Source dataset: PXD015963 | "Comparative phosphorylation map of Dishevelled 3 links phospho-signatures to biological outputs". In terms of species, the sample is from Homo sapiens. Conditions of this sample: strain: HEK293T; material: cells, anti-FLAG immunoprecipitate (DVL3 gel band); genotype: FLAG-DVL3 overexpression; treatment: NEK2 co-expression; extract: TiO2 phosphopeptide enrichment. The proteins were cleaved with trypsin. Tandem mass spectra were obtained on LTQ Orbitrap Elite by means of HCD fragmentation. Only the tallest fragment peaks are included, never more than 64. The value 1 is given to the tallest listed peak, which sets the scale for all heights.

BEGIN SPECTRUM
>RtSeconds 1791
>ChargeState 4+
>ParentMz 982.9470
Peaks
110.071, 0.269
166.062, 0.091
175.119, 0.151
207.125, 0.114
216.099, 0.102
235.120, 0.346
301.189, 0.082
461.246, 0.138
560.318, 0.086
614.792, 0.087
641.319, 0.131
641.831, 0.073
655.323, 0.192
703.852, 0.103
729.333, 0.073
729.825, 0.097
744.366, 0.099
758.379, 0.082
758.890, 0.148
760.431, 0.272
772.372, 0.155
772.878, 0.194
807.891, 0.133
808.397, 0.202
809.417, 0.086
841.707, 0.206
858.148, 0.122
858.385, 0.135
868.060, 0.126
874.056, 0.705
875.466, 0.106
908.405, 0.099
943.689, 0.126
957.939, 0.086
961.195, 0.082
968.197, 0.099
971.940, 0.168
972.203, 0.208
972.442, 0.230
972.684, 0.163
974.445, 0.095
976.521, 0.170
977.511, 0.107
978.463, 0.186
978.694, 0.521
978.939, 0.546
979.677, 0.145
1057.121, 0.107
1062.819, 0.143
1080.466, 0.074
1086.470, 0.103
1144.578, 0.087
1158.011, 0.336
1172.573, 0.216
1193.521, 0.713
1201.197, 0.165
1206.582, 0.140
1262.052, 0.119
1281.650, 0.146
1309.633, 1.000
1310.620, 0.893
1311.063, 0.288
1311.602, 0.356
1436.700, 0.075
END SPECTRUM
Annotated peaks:
110.071: immonium H
175.119: y1
207.125: internal HP-CO
216.099: b3
235.120: internal HP
461.246: y4
560.318: y5
655.323: b13(2+)
703.852: b14(2+)
744.366: b8
760.431: y7
772.372: b15(2+)
772.878: b15(2+)+i
807.891: b16(2+)
808.397: b16(2+)+i
841.707: y24(3+)
874.056: y25(3+)
875.466: y8
908.405: b27(3+)
976.521: y9
978.463: precursor-H2O(4+)
978.694: precursor-NH3(4+)
978.939: precursor-NH3(4+)+i
1057.121: b31(3+)
1144.578: a12
1158.011: y22(2+)
1172.573: b12
1193.521: y23(2+)
1206.582: y11
1262.052: y24(2+)
1309.633: b13
Suggested sequence: TGGIGDSRPPSFHPHAGGGSQENLDNDTETDSLVSAQR + a sodium ion in place of a proton (+21.982 Da) (site open) (prob. 40%)